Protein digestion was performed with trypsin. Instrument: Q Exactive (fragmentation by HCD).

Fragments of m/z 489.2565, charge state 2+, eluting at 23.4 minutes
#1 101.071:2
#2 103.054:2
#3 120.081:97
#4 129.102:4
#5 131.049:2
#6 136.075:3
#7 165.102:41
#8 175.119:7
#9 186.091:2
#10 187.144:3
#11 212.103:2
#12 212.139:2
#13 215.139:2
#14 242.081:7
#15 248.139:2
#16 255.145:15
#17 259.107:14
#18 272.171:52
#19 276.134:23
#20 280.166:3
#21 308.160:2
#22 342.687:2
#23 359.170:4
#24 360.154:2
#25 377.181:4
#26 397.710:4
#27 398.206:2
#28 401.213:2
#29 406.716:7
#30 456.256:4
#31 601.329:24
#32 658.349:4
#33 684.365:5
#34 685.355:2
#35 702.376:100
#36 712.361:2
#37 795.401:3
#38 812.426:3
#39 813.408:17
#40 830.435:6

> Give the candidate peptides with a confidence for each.
1. FQTLSEPR 99%

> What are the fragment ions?
mz,ion
101.07,immonium Q
120.08,immonium F
175.12,y1
187.14,int TL-CO
215.14,int TL
248.14,a2
255.15,y2-NH3
259.11,b2-NH3
272.17,y2
276.13,b2
342.69,y6-H2O(2+)
359.17,b3-H2O
360.15,b3-NH3
377.18,b3
401.21,y3
406.72,y7-H2O(2+)
601.33,y5
684.37,y6-H2O
685.36,y6-NH3
702.38,y6
812.43,y7-H2O
813.41,y7-NH3
830.44,y7

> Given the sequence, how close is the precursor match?
From the calculated m/z, 489.2562, an error of +0.7 ppm follows.

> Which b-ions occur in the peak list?
b2 and b3.